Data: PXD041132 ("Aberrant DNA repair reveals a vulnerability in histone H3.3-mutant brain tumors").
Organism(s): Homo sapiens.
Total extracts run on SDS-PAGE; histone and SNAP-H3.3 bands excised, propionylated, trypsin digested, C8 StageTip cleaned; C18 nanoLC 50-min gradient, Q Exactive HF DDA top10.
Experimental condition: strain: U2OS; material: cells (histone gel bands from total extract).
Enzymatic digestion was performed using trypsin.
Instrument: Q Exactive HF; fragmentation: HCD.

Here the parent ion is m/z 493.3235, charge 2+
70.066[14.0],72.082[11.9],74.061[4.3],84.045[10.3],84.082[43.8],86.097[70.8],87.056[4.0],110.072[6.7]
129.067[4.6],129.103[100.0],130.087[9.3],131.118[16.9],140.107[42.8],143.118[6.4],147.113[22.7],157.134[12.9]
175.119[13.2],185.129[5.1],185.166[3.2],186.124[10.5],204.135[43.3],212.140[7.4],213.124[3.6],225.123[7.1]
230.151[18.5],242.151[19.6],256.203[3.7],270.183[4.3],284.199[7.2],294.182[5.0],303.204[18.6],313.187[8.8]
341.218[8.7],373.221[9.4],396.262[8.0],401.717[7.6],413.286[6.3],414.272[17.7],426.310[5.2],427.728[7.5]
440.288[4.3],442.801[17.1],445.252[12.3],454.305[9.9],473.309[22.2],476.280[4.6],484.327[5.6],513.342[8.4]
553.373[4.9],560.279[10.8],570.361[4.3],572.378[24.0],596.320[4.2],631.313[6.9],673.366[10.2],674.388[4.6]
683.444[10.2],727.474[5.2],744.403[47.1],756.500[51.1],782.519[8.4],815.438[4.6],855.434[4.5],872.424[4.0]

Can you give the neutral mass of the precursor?
Neutral mass = 2 × (m/z − 1.00728) = 984.632 Da.

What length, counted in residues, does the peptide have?
It contains 9 residues.

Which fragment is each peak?
129.103: y1-H2O, 86.097: immonium L/I, 756.500: y7, 84.082: immonium K-NH3, 204.135: y2, 572.378: y6, 147.113: y1, 473.309: y5, 303.204: y3, 230.151: b2, 414.272: b3, 442.801: y8(2+), 72.082: immonium V, 186.124: y2-H2O, 683.444: b6, 454.305: internal-K[Propionyl]VGI, 130.087: y1-NH3, 341.218: internal-K[Propionyl]VG, 782.519: b7, 513.342: b4, 396.262: b3-H2O, 212.140: b2-H2O, 284.199: internal-K[Propionyl]V, 570.361: b5, 74.061: a1, 270.183: internal-VGI, 256.203: internal-K[Propionyl]V-CO, 213.124: b2-NH3

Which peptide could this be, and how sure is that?
TKK[Propionyl]VGIVGK
Probability: 90%
Alternatives: nothing close

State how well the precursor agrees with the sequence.
The theoretical m/z is 493.3239, which gives an error of -0.7 ppm.

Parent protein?
Large ribosomal subunit protein eL43 (RPL37A, P61513), residues 5 to 13.

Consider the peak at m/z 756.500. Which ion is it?
The m/z 756.500 peak is y7, meaning the last 7 residues (KVGIVGK), charge 1+.